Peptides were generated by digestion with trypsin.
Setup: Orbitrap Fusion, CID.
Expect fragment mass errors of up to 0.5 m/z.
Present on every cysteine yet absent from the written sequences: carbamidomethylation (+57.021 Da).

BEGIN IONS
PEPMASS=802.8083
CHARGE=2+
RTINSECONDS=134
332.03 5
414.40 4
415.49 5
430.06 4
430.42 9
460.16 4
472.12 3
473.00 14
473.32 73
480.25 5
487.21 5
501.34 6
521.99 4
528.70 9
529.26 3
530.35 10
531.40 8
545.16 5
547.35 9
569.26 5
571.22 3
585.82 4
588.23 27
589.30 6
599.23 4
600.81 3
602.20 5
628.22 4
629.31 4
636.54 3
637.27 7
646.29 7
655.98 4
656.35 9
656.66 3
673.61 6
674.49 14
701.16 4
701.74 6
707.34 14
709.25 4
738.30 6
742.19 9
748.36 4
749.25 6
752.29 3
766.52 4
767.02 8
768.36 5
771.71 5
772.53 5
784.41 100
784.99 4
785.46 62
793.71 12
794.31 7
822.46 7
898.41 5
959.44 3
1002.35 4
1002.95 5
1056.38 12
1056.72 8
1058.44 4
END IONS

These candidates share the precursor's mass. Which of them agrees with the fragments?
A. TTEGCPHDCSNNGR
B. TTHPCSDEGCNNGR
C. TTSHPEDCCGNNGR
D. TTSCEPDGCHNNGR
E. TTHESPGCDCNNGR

TTEGCPHDCSNNGR (A). b and y ions matched: 16 for A, 3 for B, 6 for C, 3 for D and 3 for E.

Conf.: secure, 99%
Identified fragments:
* 460.16 = y4
* 547.35 = y5
* 707.34 = y6
* 822.46 = y7
* 959.44 = y8
* 1056.38 = y9
* 528.70 = y9++
* 646.29 = b6
* 898.41 = b8
* 1058.44 = b9
* 530.35 = y5-NH3
* 793.71 = precursor-H2O++